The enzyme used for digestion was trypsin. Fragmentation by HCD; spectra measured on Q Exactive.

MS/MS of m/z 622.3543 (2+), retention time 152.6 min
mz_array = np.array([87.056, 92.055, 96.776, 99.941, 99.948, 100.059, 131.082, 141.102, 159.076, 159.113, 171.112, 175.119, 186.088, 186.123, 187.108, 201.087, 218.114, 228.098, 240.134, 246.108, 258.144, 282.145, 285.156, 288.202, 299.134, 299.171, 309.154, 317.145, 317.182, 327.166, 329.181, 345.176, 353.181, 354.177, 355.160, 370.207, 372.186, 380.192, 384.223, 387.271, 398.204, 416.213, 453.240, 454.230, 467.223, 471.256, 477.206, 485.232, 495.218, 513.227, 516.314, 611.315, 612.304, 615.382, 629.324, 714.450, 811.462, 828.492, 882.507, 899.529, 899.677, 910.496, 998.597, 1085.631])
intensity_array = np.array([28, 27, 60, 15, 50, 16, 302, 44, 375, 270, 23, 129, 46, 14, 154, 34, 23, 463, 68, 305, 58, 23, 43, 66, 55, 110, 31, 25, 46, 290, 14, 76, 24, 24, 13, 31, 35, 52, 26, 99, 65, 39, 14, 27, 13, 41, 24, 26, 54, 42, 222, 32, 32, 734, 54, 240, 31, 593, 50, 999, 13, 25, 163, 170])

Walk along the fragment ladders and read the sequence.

The precursor's neutral mass is 1242.694 Da, given m/z 622.3543 and charge 2+.

In the y series, reading runs from the C-terminus and begins at water plus a proton (19.018):
y1 175.119: +156.101 = R
y2 288.202: +113.083 = L/I
y3 387.271: +99.069 = V
y4 516.314: +129.043 = E
y5 615.382: +99.068 = V
y6 714.450: +99.068 = V
y7 828.492: +114.042 = N
y8 899.529: +71.037 = A
y9 998.597: +99.068 = V
y10 1085.631: +87.034 = S
From the final y ion to the full peptide (MH+): 158.07 = a gap consistent with A + S, or G + T

b ions, from the N-terminus, starting at a proton (1.007):
b2 159.076: +158.069 = a gap consistent with A + S, or G + T
b3 246.108: +87.032 = S
b4 345.176: +99.068 = V
b5 416.213: +71.037 = A
b7 629.324: +213.111 = a gap consistent with G + R, or N + V

Together the steps give [158.069 Da]SVANVVEVLR, with each open stretch written as its mass. Any L could be I.

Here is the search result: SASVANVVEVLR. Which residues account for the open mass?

SA weighs 158.069, for the gap of 158.069.
The whole peptide comes to 1242.693 Da, against 1242.694 measured.

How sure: very high
Fragment matches: 899.529 (y8) | 615.382 (y5) | 828.492 (y7) | 228.098 (b3-H2O) | 159.076 (b2) | 246.108 (b3) | 131.082 (a2) | 327.166 (b4-H2O) | 159.113 (int. SV-CO) | 714.450 (y6) | 516.314 (y4) | 1085.631 (y10) | 998.597 (y9) | 187.108 (int. SV) | 175.119 (y1) | 387.271 (y3) | 345.176 (b4) | 240.134 (int. ASV-H2O) | 288.202 (y2) | 398.204 (b5-H2O) | 258.144 (int. ASV) | 629.324 (b7) | 882.507 (y8-NH3) | 317.182 (a4) | 186.088 (int. AN) | 285.156 (int. VAN) | 513.227 (b6-NH3) | 416.213 (b5) | 372.186 (int. SVAN) | 612.304 (b7-NH3) | 611.315 (b7-H2O) | 811.462 (y7-NH3) | 87.056 (imm. N) | 384.223 (int. VANV) | 171.112 (int. VA) | 218.114 (a3) | 329.181 (int. ASVA)